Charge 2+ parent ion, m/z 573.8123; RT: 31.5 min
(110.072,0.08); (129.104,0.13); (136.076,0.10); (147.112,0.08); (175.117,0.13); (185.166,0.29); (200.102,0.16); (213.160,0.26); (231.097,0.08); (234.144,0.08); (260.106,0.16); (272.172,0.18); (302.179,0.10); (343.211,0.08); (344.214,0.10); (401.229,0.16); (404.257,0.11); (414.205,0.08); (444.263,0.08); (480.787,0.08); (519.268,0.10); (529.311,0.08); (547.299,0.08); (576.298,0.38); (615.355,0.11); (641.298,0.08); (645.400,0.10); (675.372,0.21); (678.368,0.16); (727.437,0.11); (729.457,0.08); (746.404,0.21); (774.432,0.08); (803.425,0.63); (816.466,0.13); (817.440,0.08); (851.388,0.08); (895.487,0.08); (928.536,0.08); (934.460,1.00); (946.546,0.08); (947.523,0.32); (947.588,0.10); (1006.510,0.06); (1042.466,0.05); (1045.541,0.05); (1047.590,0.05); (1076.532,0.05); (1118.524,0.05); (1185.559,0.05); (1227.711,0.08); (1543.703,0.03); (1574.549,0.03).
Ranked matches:
1. VIMGAVGDAVSK | 0.99
PTMs: none
Formula: C49H87N13O16S
Theoretical neutral mass: 1145.6114 Da
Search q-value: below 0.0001
Annotated peaks: y1-H2O+ = 129.104; y1+ = 147.112; a2+ = 185.166; b2+ = 213.160; y2+ = 234.144; internal MGA = 260.106; b4+ = 401.229; y4+ = 404.257; y5+ = 519.268; y6+ = 576.298; y7+ = 675.372; y8+ = 746.404; y9+ = 803.425; b10-H2O+ = 895.487; y10+ = 934.460

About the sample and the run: The biological source of the sample is Cyprinus carpio. Mucus solubilized in urea/thiourea/CHAPS lysis buffer, sonicated; 1D SDS-PAGE, silver staining, in-gel trypsin digestion; nano-LC on a 25 cm PepMap C18 column, TripleTOF 5600+ with IDA library runs and SWATH quantification. Sample conditions: material: skin mucus; treatment: Ichthyophthirius multifiliis exposure by cohabitation; time: 1 day post-exposure; group: exposed 1 day. Proteins were subjected to digestion with trypsin. MS instrument: TripleTOF 5600.